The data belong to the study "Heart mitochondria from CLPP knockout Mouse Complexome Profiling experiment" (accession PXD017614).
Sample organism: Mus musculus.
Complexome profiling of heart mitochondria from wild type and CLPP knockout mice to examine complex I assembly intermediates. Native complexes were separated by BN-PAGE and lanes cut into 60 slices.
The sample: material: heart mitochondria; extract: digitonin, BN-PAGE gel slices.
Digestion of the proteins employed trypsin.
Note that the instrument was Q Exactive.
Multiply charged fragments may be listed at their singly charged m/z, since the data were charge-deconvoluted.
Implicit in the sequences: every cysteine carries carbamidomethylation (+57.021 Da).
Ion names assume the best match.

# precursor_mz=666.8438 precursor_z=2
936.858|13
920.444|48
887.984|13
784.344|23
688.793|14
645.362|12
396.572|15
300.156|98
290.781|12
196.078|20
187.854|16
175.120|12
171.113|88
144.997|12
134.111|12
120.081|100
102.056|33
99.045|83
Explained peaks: 102.056 = imm E; 171.113 = b2; 175.120 = y1; 300.156 = b3; 920.444 = y7
Best match: LGELPSWIMMR, probability 90%
Modifications: none | Chemical formula: C60H97N15O15S2 | Cleavages seen: 4 of 10 | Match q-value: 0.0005 | Protein: ATP synthase F(0) complex subunit f, mitochondrial (Atp5mf, P56135)